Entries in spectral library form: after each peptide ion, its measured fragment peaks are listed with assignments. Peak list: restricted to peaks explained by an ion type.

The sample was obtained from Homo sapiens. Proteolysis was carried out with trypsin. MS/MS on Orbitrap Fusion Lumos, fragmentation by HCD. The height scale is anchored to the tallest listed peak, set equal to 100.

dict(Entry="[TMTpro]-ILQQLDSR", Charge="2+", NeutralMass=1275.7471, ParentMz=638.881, mz=[262.151,1015.610,418.299,859.463,531.383,787.500,659.442,175.119,390.304,305.214,245.124,900.584,158.092,629.876,370.208,618.321,746.378,630.370,377.178,998.585,360.151,242.150,490.261,631.446,244.140,473.235,759.505,601.294,729.353], rel_int=[100,33,22,14,13,11,11,8,7,6,5,4,4,3,3,3,3,2,2,2,2,2,1,1,1,1,1,1,1], label=["y2","b6","b1","y7","b2","b4","b3","y1","a1","whole tag","y2-NH3","b5","y1-NH3","prec-H2O++","internal LQQ","y5","y6","prec-NH3++","y3","b6-NH3","y3-NH3","internal LQ","y4","a3","y2-H2O","y4-NH3","a4","y5-NH3","y6-NH3"])
Confidence: 0.99

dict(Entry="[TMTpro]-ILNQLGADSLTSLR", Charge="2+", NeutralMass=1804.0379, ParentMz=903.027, mz=[676.398,1387.753,418.298,1274.670,919.484,773.484,894.514,390.303,531.383,1032.567,175.118,886.568,1129.654,305.214,1160.627,645.426,894.021,791.426,1014.624,943.589,1143.603,476.282,745.488,1216.684,1329.770,288.202,1257.641,1198.681,459.255,858.573,862.462,158.092,201.123,589.366,375.235,1142.613,1370.727,358.209,658.389,503.388,1430.818,1517.855], rel_int=[100,78,68,44,36,31,28,27,26,22,21,20,19,18,17,16,10,9,8,8,7,7,6,6,5,5,5,5,4,4,4,4,4,4,4,4,3,3,3,3,3,3], label=["y6","y13","b1","y12","y9","b4","prec-NH3++","a1","b2","y10","y1","b5","b8","whole tag","y11","b3","prec-H2O++","y7","b7","b6","y11-NH3","y4","a4","b9","b10","y2","y12-NH3","b9-H2O","y4-NH3","a5","y8","y1-NH3","internal SL","y5","y3","y11-H2O","y13-NH3","y3-NH3","y6-H2O","a2","b11","b12"])
Confidence: 0.99

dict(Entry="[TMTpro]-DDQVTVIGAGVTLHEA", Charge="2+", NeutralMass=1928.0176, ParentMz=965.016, mz=[356.156,962.512,1075.596,863.443,110.071,762.396,267.109,944.501,535.269,1260.676,1203.653,1132.617,663.327,854.436,845.433,1359.743,920.492,1460.791,570.288,251.150,855.971,967.520,1442.781,420.242,469.240,1555.859,352.198,934.516,726.378,1573.875,956.011,1167.635,734.402,380.193,239.114,249.098,201.087,481.240,1394.761,797.414,1509.790,1066.589,1331.748,223.155,1047.599,1377.737,305.214,258.145,240.134,1057.586,299.171,635.333,1266.705,1175.658,201.123], rel_int=[100,96,95,52,52,48,39,34,33,32,31,30,30,28,26,26,24,22,19,19,18,17,16,16,15,15,13,12,11,11,11,10,10,10,8,8,7,7,7,6,6,6,6,6,5,4,4,4,4,4,3,3,3,3,3], label=["y3","b6","b7","b5","imm. H","b4","internal HE","b6-H2O","b2","b10","b9","b8","b3","y9","b5-H2O","b11","b15++","b12","y5","internal LH","b14++","y10","b12-H2O","b1","y4","b13-H2O","internal TLH","a6","y7","b13","prec-H2O++","y12","a4","internal LHE","internal HE-CO","internal HE-H2O","y2-H2O","internal TLHE","y14","y8","y15","y11","a11","internal LH-CO","a7","y14-NH3","whole tag","internal GVT","internal GVT-H2O","b7-H2O","internal IGAG","a3","y13","a9","internal VT"])
Confidence: 0.99

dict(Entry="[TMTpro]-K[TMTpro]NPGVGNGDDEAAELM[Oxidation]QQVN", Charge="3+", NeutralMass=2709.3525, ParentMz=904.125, mz=[982.003,917.984,881.964,846.445,917.482,1039.047,552.855,781.924,1038.546,851.560,426.284,276.101,724.412,404.160,973.497,638.387,257.124,737.516,1112.565,261.127,503.321,389.185,1104.701,908.976,232.129,873.456,581.365,342.177,1030.037,972.998,212.103,1112.063,201.087,517.244,837.937,872.958,908.476,369.262,470.236,503.228,200.139,228.134,356.192,666.897,1029.542,311.171,1103.556,1005.633,773.416,215.102,314.171,305.214], rel_int=[100,64,58,55,46,34,32,32,24,24,22,20,18,16,15,13,12,12,10,10,9,9,9,8,7,7,7,6,6,5,5,5,5,5,5,5,5,4,4,4,4,4,4,4,3,3,3,3,3,3,3,3], label=["b14++","b13++ iso1","b12++","b11++","b13++","b15++ iso1","b5++","b10++","b15++","b2","b2++","internal M[Oxidation]Q","b9++","internal M[Oxidation]QQ","b14-NH3++","b7++","internal QQ","b1","b16++ iso1","internal LM[Oxidation]","b4++","internal LM[Oxidation]Q","b5","b13-NH3++","y2","b12-NH3++","b6++","y3-H2O","b15-NH3++","b14-H2O++","internal NP","b16++","internal EA","internal LM[Oxidation]QQ","b11-NH3++","b12-H2O++","b13-H2O++","b1++","y4-H2O","internal M[Oxidation]QQV","internal QV-CO","internal QV","internal QQV","b8++","b15-H2O++","internal PGVG","b16-NH3++","b4","b10-NH3++","y2-NH3","internal AEL","whole tag"])
Confidence: 0.99